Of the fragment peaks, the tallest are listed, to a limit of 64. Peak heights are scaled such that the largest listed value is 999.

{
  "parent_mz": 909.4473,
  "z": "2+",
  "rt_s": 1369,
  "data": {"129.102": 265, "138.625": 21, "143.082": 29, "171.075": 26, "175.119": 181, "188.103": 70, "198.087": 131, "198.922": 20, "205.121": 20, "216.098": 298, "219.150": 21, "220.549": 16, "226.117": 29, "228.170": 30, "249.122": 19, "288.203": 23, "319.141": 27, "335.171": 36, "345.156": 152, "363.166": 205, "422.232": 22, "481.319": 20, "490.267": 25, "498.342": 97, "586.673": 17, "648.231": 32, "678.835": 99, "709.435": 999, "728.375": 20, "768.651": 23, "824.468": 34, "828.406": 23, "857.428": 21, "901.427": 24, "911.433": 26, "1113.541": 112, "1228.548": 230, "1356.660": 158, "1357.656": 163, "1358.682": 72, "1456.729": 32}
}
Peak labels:
y1 +R 175.12
y2 +I 288.20
y4 +PL 498.34
y6 +PN 709.44
y7 +D 824.47
y9 +C(+57.02)E 1113.54
y10 +D 1228.55
y11 +K 1356.66
y11^2 678.84
y12^2 +V 728.38
b2 +NT 216.10
b3 +F 363.17
y4-NH3 481.32
b2-H2O 198.09
b3-H2O 345.16
a2 188.10
a3 335.17
int(VK) 228.17
int(TF) 249.12
int(FVKD) 490.27
y11 iso1 1357.66
Possible identities:
1. NTFVKDC(+57.02)EDPNPLIR, near certain
PTMs: carbamidomethylation on C7
Formula: C78H124N22O26S
Theoretical neutral mass: 1816.8778 Da
Cleavages seen: 10 of 14
Neutral mass: 1816.880 Da
Residues the ladder does not order: N1-T2, C7-E8, P10-N11, P12-L13

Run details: The sample was obtained from Homo sapiens. Sample conditions: material: lung tissue; clinical group: lung squamous cell carcinoma tumor; method: label-free LC-MS/MS, Q Exactive, basic reversed-phase fractionation; fraction: bRPLC fraction 08. Fragmentation method: HCD.